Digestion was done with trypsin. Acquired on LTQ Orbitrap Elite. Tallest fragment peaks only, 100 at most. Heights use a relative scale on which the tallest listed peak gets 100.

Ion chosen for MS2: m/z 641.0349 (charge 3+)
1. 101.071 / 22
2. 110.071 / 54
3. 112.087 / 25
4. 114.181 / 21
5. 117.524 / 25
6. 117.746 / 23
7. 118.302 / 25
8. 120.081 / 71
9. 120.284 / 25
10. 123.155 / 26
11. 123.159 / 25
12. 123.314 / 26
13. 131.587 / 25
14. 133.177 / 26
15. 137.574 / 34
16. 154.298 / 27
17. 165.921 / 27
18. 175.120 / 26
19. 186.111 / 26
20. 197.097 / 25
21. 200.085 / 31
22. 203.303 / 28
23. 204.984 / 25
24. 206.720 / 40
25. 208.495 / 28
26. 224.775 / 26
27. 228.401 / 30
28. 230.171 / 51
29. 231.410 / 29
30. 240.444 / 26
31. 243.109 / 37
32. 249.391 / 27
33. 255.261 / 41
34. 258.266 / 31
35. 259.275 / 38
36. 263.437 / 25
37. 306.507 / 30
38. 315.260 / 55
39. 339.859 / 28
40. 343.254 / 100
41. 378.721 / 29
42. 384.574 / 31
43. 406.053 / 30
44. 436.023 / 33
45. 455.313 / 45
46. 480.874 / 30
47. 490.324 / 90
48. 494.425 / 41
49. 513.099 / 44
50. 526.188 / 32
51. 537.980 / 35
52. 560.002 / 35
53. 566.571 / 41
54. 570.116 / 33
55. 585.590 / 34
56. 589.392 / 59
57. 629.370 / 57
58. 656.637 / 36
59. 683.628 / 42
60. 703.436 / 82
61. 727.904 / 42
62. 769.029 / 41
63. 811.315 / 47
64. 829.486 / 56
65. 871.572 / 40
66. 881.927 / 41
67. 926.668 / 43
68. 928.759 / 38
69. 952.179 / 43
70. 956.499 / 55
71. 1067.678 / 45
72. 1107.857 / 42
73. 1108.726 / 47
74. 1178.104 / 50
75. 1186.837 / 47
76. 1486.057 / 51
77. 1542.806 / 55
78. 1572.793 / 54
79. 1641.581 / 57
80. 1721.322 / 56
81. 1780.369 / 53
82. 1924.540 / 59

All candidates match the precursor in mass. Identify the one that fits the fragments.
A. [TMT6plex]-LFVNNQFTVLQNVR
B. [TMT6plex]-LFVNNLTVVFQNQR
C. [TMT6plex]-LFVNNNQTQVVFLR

Answer: A

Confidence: secure, 99%
Ion assignments: 101.071 (imm(Q)) | 112.087 (imm(R-NH3)) | 120.081 (imm(F)) | 175.120 (y1) | 230.171 (whole tag) | 315.260 (a1) | 343.254 (b1) | 490.324 (b2) | 589.392 (b3) | 629.370 (y5) | 703.436 (b4) | 829.486 (y7)